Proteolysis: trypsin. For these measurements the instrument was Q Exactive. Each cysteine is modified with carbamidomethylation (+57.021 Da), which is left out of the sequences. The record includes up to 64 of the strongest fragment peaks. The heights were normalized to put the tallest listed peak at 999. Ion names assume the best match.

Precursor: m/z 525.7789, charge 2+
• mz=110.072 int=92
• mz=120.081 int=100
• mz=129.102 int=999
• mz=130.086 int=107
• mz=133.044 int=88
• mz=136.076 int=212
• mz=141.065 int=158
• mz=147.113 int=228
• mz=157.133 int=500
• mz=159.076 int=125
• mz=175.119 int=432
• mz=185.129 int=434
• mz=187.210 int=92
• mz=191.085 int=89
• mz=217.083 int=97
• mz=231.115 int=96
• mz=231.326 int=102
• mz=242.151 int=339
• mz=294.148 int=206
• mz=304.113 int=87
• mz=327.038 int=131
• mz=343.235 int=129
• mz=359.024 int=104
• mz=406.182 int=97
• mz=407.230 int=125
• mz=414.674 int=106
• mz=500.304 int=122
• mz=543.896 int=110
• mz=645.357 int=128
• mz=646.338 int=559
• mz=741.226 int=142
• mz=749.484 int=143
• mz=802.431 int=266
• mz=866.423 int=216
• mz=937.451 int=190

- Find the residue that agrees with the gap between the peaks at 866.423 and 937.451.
  Gap of 71.028 observed, consistent with residue mass 71.037 for alanine (A).

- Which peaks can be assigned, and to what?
  147.11 = y1, 294.15 = y2, 407.23 = y3, 866.42 = y8, 937.45 = y9, 185.13 = b2, 242.15 = b3, 129.10 = y1-H2O, 130.09 = y1-NH3, 343.24 = y3-CH4SO, 646.34 = y6-CH4SO, 802.43 = y8-CH4SO, 157.13 = a2, 304.11 = SSE internal

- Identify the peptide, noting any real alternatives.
  IAGVSSEIM(ox)K (99%)